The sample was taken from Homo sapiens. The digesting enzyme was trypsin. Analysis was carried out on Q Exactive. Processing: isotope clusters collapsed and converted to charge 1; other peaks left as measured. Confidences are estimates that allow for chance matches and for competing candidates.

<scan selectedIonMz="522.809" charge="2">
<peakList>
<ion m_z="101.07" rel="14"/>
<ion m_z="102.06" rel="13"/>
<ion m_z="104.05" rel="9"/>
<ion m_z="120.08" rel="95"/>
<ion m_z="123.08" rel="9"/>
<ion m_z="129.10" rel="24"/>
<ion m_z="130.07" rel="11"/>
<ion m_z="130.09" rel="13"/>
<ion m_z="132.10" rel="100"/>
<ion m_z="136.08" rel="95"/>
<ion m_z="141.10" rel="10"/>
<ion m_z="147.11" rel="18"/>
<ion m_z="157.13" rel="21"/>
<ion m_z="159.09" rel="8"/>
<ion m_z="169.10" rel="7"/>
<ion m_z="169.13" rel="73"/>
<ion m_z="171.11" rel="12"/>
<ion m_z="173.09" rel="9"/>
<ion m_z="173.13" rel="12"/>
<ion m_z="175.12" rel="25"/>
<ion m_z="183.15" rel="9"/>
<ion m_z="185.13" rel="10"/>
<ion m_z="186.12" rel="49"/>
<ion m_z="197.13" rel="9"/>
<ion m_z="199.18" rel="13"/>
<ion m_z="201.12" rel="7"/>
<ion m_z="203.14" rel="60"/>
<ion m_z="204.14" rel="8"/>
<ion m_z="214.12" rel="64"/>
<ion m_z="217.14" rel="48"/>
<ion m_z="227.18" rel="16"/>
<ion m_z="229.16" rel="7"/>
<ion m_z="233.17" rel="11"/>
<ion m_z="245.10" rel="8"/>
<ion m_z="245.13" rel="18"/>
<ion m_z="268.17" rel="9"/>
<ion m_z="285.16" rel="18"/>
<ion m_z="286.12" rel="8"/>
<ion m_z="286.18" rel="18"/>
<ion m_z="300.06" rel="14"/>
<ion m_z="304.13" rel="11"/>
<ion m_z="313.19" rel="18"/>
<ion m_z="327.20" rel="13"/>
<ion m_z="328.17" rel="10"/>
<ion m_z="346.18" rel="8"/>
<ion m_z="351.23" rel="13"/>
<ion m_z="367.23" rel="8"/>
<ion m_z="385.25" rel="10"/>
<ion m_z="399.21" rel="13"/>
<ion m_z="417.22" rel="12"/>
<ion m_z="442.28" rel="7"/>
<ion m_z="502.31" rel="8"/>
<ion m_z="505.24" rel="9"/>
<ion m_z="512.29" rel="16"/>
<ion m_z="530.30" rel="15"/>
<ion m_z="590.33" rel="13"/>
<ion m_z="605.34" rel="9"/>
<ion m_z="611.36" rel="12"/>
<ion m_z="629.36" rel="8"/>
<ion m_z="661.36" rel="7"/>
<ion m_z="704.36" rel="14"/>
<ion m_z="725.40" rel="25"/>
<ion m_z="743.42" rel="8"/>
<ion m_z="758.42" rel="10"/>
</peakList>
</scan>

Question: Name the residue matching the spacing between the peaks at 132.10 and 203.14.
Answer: Taking the difference yields 71.04, in agreement with alanine (A), residue mass 71.04.

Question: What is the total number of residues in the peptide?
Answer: 10 residues.

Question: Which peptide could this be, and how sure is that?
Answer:
* LMTALVNVAL	near certain

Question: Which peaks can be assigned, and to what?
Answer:
immonium M	104.05
y1	132.10
y2-H2O	185.13
y2	203.14
a2	217.14
b2	245.13
internal TAL-H2O	268.17
internal NVA	285.16
internal MTA-H2O	286.12
internal TAL	286.18
internal MTA	304.13
internal VNV	313.19
internal LVN	327.20
b3-H2O	328.17
b3	346.18
internal TALV	385.25
b4-H2O	399.21
b4	417.22
a5	502.31
b5-H2O	512.29
b5	530.30
b6-H2O	611.36
b6	629.36
b7	743.42

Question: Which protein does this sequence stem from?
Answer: Cohesin subunit SA-1 (STAG1, Q8WVM7), residues 229 to 238; number of other genes with the same peptide: 1.